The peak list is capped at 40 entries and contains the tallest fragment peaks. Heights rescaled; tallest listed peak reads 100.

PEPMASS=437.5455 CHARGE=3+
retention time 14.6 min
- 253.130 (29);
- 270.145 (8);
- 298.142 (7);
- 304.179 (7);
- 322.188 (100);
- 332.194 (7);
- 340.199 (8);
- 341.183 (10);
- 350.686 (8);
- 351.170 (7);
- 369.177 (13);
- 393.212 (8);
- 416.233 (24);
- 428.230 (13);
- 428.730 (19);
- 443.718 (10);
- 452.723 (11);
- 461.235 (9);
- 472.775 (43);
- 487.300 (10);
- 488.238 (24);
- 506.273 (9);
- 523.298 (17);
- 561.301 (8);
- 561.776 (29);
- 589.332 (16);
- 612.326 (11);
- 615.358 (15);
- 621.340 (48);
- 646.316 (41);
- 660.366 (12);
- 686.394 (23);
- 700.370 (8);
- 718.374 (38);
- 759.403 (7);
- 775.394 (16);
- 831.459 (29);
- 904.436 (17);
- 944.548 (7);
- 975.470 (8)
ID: STFAEDVEREK
ID confidence: confident, 99%
Precursor mass error: -0.3 ppm | Bond coverage: 6 of 10 | Protein: Serine/threonine protein kinase (MXAN_5696, Q1D0I9) | Residues: 309-319 | Measured neutral mass: 1309.615 Da | Order not shown by the fragments: S1-T2, E8-K11
Labelled peaks:
443.718 y7-H2O 2+
452.723 y7 2+
488.238 y8 2+
561.301 y4
561.776 y9 2+
660.366 y5
775.394 y6
904.436 y7
975.470 y8

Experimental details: Sample species: Myxococcus xanthus DK 1622. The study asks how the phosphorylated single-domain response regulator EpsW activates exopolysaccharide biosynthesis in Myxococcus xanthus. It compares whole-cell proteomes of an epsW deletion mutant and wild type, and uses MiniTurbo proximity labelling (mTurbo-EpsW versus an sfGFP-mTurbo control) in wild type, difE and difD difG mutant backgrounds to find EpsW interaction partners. Conditions of this sample: strain: DK1622 background; material: cells. The digest was prepared with trypsin. Precursors were fragmented using HCD; instrument: Orbitrap Exploris 480.